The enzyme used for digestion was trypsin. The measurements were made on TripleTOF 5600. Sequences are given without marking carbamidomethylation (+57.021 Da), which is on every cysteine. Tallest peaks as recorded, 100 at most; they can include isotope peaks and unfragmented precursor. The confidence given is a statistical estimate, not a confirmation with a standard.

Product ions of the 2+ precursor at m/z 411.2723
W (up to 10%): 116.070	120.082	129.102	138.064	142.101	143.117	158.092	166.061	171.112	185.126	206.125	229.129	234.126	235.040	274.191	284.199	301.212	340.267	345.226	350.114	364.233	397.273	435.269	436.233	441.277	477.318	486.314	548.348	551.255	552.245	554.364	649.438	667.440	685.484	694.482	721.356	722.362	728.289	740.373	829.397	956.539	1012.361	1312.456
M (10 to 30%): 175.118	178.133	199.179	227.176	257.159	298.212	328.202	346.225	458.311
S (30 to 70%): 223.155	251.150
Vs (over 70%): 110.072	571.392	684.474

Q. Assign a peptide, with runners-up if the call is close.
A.
  HLLLAVR (prob. 98%)

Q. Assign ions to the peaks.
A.
y1 175.118
y2 274.191
y3 345.226
y4 458.311
y5 571.392
y6 684.474
b2 251.150
b3 364.233
b4 477.318
b5 548.348
y1-NH3 158.092
y2-NH3 257.159
y3-NH3 328.202
y4-NH3 441.277
y5-NH3 554.364
y6-NH3 667.440
b3-H2O 346.225
a2 223.155
int(AV-CO) 143.117
int(AV) 171.112
int(LL-CO) 199.179
int(LL) 227.176
int(LLA) 298.212
H immonium 110.072
y6 isotope 685.484

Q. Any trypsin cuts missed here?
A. It has none.

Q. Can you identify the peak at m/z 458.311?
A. m/z 458.311 is y4: the last 4 residues (LAVR), charge 1+.

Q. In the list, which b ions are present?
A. b2, b3, b4 and b5.

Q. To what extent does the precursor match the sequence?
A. The mass error is +2.1 ppm, as the calculated m/z is 411.2714.